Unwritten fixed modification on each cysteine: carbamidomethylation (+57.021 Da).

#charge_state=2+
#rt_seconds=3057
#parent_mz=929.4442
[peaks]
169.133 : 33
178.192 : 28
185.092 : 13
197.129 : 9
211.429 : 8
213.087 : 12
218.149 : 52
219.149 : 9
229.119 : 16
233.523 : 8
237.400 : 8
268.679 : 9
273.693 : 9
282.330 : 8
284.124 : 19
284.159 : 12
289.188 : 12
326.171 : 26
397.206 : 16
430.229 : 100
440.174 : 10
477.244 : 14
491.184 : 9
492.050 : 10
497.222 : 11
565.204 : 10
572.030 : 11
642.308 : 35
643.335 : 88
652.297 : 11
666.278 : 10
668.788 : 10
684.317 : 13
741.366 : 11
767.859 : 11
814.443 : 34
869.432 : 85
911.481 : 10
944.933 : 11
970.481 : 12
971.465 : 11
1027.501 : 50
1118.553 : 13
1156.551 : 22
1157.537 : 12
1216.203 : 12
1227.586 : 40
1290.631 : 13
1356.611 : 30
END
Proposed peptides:
* FASPVEAEGTPEPGAEAAK, probability 99%
Modifications: none
Chemical formula: C81H124N20O30
Monoisotopic mass: 1856.8792 Da
Precursor mass error: -2.9 ppm
Intensity explained: 54%
Backbone bonds with an ion: 9 of 18
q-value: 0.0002
Taxon: Homo sapiens
Measured neutral mass: 1856.874 Da
Order not fixed by the main ion series: F1-V5, P11-E12, P13-E16, A18-K19
Peak assignments: 218.149 = y2; 289.188 = y3; 643.335 = y7; 869.432 = y9; 970.481 = y10; 1027.501 = y11; 1156.551 = y12; 1227.586 = y13; 1356.611 = y14; 767.859 = y16-H2O 2+; 971.465 = b10-H2O; 169.133 = internal PV-CO; 185.092 = internal SP; 197.129 = internal PV; 229.119 = internal VE; 284.124 = internal EPG; 284.159 = internal SPV; 326.171 = internal PVE; 397.206 = internal PVEA

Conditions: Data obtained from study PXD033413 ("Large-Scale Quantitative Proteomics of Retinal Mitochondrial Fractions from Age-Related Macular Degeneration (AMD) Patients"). The biological source of the sample is Homo sapiens. Conditions of this sample: material: retinal pigment epithelium, organelle-enriched fraction; clinical group: early AMD (Minnesota Grading System stage 2). The protease here was trypsin. Spectrometer: Orbitrap Fusion Lumos.